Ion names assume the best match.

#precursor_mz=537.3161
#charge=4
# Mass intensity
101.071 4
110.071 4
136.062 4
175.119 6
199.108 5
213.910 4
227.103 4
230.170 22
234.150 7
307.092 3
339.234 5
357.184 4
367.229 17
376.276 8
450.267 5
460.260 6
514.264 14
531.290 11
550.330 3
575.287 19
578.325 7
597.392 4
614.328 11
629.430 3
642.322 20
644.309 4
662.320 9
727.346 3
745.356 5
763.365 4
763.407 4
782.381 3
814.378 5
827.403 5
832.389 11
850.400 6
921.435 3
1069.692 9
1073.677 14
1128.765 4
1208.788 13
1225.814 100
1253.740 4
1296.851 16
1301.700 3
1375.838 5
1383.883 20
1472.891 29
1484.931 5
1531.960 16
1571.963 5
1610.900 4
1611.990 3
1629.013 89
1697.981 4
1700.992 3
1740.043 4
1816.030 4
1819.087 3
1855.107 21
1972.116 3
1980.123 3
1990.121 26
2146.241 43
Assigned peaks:
175.119  y1
629.430  y3
1128.765  y6
1225.814  y7
1296.851  y8
1383.883  y9
1484.931  y10
1571.963  y11
1816.030  y13
460.260  b2
575.287  b3
662.320  b4
763.365  b5
850.400  b6
921.435  b7
1972.116  b13
1208.788  y7-NH3
644.309  b4-H2O
745.356  b5-H2O
832.389  b6-H2O
2146.241  precursor
597.392  int. PAAK[+229.1629]
230.170  intact tag
Peptide: [+229.1629]-TEN[+0.9840]STSAPAAK[+229.1629]PK[+229.1629]R
Conf.: very high, 99%
Mods: a TMT 6/10/11-plex tag on the N-terminus, deamidation on N3, a TMT 6/10/11-plex tag on K11 and a TMT 6/10/11-plex tag on K13
Molecular formula: C84[13C]12H163N22[15N]3O29
Matched intensity: 44%
Species: Homo sapiens
Neutral mass: 2145.235 Da
Order not shown by the fragments: A9-K11, P12-K13

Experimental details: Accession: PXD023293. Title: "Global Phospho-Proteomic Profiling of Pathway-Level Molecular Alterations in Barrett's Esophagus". Derived from Homo sapiens. The sample was digested using trypsin. Run on Q Exactive HF-X. Peaks come from MaxQuant's processed lists, in which most multiply charged fragments are given as 1+.